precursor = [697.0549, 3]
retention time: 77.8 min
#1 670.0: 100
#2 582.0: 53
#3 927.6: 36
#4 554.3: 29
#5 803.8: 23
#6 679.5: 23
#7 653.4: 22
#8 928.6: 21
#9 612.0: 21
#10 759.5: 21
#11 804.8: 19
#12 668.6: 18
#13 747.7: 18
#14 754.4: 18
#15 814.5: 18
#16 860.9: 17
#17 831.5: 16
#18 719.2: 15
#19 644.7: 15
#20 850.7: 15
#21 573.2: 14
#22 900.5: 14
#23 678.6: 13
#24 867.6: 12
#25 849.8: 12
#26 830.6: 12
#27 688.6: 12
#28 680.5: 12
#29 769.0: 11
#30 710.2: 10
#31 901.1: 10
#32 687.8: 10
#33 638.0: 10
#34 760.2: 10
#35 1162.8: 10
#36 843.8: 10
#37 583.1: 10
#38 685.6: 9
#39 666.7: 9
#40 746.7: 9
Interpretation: TADKGDLIIPVVITVYTDR
Probability correct: 99%
Chemical formula: C94H157N23O30 | Theoretical neutral mass: 2088.1467 Da | Error: -1.8 ppm | Matched intensity: 39% | Backbone bonds with an ion: 6 of 18 | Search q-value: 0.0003 | Protein: Large ribosomal subunit protein uL11 (rplK, A0A1M5ZRM8) | Protein positions: 46-64 | Protein's organism: Butyrivibrio fibrisolvens | Residues whose order the peaks leave open: T1-I8, P10-V12, Y16-R19
Ions assigned: 554.3 y4, 653.4 y5, 754.4 y6, 867.6 y7, 1162.8 y10, 582.0 y10++, 814.5 b8, 927.6 b9, 612.0 b12++, 668.6 b13++, 719.2 b14++, 710.2 b14-H2O++, 928.6 b9 M+1

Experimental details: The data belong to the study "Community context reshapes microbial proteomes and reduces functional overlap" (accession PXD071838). Seven gut bacterial species were grown in YCFA medium with wheat straw fiber or fructose as single cultures, pairwise cultures and four-member consortia to test how community partners reshape each species' proteome. Cell pellets and culture supernatants were profiled by GeLC-MS/MS or fractionated shotgun proteomics. Digested with trypsin. Precursors were fragmented using CID. Fragment tolerance: 0.5 m/z.